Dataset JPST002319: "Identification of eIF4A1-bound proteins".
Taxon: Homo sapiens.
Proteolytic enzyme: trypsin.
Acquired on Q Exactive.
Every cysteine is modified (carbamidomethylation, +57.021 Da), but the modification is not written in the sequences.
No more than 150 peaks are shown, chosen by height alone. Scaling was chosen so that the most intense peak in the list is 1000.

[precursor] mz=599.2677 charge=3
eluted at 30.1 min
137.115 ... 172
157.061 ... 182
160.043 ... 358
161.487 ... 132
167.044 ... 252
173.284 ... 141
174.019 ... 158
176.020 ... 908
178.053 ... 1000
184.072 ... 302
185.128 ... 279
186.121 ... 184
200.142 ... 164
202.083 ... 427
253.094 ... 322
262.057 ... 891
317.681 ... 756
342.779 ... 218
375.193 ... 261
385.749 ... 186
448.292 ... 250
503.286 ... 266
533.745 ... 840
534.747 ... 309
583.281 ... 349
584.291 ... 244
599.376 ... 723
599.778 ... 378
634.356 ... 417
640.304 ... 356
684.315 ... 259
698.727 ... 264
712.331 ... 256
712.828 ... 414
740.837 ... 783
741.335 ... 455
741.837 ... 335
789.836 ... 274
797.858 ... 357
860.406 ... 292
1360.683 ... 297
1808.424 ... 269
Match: GGSNGGSNVGMEDGER(+10)PR(+10)
Match probability: 0.99
Molecular formula: C55[13C]12H110N18[15N]8O29S
Precursor error: -0.3 ppm
Bond coverage: 10 of 17
Protein: Protein PRRC2A (PRRC2A, P48634)
Fragment assignments:
y9^2: 533.75
y14^2: 740.84
y5^2: 317.68
y14^2 M+1: 741.34
b3: 202.08
y5: 634.36
y13^2 M+1: 712.83
y15^2: 797.86
y11^2: 640.30
y10^2: 583.28
y14^2 M+2: 741.84
b3-18: 184.07
y7-18: 860.41
y1: 185.13
y6^2: 375.19
y13^2: 712.33
y3: 448.29